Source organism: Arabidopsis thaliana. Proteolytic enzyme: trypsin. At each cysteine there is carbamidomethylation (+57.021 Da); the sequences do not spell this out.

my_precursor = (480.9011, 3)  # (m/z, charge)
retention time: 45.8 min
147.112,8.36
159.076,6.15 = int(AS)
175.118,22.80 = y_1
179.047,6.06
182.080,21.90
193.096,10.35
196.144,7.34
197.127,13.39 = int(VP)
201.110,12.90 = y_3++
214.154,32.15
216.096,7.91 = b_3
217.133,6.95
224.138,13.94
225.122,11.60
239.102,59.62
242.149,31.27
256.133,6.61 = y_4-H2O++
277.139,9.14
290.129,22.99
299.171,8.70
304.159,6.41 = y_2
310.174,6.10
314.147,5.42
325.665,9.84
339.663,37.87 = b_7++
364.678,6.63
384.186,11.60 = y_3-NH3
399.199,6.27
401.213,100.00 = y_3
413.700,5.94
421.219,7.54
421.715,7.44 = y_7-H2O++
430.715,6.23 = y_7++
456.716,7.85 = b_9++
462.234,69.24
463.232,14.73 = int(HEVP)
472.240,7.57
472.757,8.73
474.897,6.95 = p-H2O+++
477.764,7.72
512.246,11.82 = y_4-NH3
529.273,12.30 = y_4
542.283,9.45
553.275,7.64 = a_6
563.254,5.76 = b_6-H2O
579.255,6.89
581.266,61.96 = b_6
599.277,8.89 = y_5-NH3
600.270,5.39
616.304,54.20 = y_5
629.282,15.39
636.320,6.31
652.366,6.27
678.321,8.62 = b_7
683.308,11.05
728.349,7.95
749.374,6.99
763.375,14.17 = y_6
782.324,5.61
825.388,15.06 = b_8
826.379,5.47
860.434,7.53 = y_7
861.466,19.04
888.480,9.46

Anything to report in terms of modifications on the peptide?
Nope.

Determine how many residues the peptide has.
Residues: 13.

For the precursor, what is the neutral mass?
The m/z less the proton mass (1.00728), all multiplied by 3, is 1439.681 Da.

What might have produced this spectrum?
GASHEVPFSQPER (confidence 0.99)

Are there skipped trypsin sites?
Zero.

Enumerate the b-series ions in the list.
b3, b6, b7, b8 and b9.